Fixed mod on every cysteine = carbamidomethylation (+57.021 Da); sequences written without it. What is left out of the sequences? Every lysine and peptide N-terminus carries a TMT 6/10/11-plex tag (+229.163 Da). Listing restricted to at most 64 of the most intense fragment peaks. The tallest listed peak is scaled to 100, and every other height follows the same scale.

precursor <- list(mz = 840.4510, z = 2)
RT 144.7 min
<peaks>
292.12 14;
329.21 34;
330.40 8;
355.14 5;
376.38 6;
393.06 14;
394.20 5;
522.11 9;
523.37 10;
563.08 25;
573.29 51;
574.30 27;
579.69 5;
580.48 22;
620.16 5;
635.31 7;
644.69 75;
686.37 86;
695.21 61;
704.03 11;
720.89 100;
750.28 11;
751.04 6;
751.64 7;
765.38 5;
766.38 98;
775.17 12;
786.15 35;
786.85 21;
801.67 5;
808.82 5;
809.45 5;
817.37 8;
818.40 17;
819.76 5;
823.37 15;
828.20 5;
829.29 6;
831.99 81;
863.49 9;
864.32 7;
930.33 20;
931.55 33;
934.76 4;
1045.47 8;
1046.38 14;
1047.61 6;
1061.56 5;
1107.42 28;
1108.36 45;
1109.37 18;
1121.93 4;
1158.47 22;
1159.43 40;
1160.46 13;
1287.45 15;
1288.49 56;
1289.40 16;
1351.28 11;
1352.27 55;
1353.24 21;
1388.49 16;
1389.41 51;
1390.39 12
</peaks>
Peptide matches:
1) VPFPFLDIETCI - 99%
Chemical formula: C77[13C]4H123N14[15N]O21S
Calculated monoisotopic mass: 1678.8843 Da
Intensity explained: 19%
Backbone bonds with an ion: 8 of 11
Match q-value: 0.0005
Fragment annotation:
b3: 573.29
b1: 329.21
y9: 1107.42
b8: 1158.47
b6: 930.33
b10: 1388.49
b9: 1287.45
y3: 393.06
y2: 292.12
y6: 750.28
y4: 522.11
y7: 863.49
b7: 1045.47
b5: 817.37
y5: 635.31
y3 isotope: 394.20

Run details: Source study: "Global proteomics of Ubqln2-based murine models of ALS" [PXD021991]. The study covers Homo sapiens and Mus musculus. Recorded for this sample: material: hippocampus; tmt channels: Ubqln2 knockout and wild type littermates mixed; method: TMT10-plex SPS-MS3, Orbitrap Fusion; fraction: 4. The proteins had been digested by trypsin. Fragmented using CID. MS2 resolution: low (0.5 m/z tolerance).